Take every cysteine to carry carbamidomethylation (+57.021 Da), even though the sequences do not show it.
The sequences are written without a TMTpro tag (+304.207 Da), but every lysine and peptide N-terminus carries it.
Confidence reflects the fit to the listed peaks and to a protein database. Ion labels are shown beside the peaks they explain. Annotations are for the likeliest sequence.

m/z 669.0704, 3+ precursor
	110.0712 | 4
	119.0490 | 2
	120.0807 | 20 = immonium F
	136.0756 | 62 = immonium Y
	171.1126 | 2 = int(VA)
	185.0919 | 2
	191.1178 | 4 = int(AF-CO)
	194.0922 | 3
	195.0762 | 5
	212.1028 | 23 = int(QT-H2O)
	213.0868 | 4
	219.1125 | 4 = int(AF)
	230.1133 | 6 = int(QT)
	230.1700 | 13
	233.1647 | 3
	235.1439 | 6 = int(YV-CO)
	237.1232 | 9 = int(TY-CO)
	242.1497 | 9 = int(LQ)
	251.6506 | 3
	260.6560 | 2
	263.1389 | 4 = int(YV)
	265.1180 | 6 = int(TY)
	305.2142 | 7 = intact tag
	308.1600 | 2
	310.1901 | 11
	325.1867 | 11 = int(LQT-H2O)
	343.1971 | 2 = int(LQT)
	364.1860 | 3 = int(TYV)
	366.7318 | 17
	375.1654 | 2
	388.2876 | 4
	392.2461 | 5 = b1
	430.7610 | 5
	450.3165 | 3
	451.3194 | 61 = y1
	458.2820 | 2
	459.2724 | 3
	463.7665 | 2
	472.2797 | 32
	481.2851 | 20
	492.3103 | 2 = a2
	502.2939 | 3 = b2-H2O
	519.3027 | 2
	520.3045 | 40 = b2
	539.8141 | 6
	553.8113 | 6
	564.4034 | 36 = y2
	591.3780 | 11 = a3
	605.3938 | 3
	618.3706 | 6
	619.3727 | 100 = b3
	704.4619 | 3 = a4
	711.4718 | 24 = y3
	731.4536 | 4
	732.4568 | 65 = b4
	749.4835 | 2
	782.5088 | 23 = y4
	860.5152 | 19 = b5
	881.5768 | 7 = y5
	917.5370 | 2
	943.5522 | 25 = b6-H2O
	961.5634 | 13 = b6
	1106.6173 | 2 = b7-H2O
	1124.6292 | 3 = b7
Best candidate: SQVLQTYVAFLK 0.99
Modifications: only the fixed ones; Chemical formula: C82[13C]14H155N17[15N]4O24; Intensity explained: 78%; Protein: Coiled-coil domain-containing protein 141 (CCDC141, Q6ZP82); Organism: Homo sapiens

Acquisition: This sample is of Homo sapiens origin. Cardiomyocytes were lysed in SDS, reduced, alkylated, digested with trypsin, labelled with TMTpro, pooled and split into 20 high-pH fractions. FFPE heart tissue was digested label-free. Both were run on nanoLC C18 with Orbitrap Exploris 480 DDA. Proteolytic enzyme: trypsin. Spectra from Orbitrap Exploris 480, fragmentation method HCD.